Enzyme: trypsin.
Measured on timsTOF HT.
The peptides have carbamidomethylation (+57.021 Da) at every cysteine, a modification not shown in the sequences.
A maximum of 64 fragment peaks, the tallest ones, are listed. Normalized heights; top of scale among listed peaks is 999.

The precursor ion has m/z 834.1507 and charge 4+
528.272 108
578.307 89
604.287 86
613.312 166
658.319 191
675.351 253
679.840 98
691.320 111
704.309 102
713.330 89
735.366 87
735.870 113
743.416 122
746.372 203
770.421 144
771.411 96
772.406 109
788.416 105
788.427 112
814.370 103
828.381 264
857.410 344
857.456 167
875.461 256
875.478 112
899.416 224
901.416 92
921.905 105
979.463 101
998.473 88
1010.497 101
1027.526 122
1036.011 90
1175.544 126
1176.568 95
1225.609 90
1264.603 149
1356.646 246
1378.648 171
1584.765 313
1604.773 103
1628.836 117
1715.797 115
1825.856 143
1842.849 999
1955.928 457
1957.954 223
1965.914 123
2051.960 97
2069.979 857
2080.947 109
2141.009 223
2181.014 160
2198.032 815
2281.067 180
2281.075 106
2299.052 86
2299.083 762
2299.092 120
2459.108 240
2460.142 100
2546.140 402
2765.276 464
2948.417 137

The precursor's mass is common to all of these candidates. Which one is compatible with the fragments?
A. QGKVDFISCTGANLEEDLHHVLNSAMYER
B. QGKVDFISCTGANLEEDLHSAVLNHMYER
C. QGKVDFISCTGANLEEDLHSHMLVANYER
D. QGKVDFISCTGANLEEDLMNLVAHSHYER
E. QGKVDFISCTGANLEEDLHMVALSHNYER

Best fit: D
How many b and y ions does each candidate match? 19 for A, 19 for B, 19 for C, 26 for D and 19 for E.

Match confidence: confident, 99%
Fragment assignments: 604.287 y4, 691.320 y5, 828.381 y6, 899.416 y7, 998.473 y8, 1225.609 y10, 613.312 y10^2, 1356.646 y11, 735.366 y12^2, 1584.765 y13, 857.410 y14^2, 1842.849 y15, 1955.928 y16, 2069.979 y17, 2141.009 y18, 2198.032 y19, 2299.083 y20, 2459.108 y21, 2546.140 y22, 528.272 b5, 675.351 b6, 788.427 b7, 875.461 b8, 1264.603 b12, 1378.648 b13, 746.372 b14^2, 2051.960 y17-18, 2181.014 y19-17, 2281.067 y20-18, 658.319 b6-17, 770.421 b7-18, 771.411 b7-17, 857.456 b8-18, 1175.544 b11-18, 735.870 y12^2 iso1